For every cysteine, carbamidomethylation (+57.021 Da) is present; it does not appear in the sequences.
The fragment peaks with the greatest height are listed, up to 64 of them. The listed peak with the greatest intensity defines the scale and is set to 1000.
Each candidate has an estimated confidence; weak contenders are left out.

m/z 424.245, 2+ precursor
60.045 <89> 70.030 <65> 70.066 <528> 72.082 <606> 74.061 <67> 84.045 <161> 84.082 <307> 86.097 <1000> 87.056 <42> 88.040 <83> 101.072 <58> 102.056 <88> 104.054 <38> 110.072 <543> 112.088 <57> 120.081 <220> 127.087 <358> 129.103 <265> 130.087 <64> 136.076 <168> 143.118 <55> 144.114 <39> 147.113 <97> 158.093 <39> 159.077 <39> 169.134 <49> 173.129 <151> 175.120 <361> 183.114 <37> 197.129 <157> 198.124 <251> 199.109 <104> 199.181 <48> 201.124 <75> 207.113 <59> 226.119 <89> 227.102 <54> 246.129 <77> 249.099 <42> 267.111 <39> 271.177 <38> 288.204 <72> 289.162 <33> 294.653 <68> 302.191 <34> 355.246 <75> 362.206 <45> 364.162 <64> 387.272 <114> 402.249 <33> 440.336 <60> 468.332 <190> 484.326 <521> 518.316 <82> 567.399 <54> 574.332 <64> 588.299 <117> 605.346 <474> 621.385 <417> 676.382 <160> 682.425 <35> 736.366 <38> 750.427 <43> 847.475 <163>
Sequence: PEHPVIR
Certainty: 99%
Mods: none
Monoisotopic mass: 846.4712 Da
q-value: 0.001
Neutral mass: 846.475 Da
Fragment ions: imm(L/I) at 86.097; imm(V) at 72.082; imm(H) at 110.072; imm(P) at 70.066; y4 at 484.326; y5 at 621.385; y1 at 175.120; precursor at 847.475; imm(E-H2O) at 84.045; int. PV at 197.129; y3 at 387.272; a2 at 199.109; imm(E) at 102.056; y2 at 288.204; b3 at 364.162; imm(R-NH3) at 112.088; b2 at 227.102; int. PV-CO at 169.134; y6 at 750.427; int. EH-H2O at 249.099; y1-NH3 at 158.093; int. EH at 267.111; y2-NH3 at 271.177

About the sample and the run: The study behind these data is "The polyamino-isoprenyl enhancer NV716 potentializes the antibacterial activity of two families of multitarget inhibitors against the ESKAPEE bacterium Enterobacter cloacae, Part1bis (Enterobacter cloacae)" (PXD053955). The sample is from Enterobacter cloacae. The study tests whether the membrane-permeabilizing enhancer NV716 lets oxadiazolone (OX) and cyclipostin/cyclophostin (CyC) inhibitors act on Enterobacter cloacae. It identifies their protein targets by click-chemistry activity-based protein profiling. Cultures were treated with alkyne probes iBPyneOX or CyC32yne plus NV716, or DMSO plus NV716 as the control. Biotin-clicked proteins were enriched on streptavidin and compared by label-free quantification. The sample: strain: ATCC 23355; material: cell lysate; extract: streptavidin enrichment of click-labelled proteins. Proteins were subjected to digestion with trypsin. MS used: Q Exactive Plus. Multiply charged fragments may be listed at their singly charged m/z, since the data were charge-deconvoluted.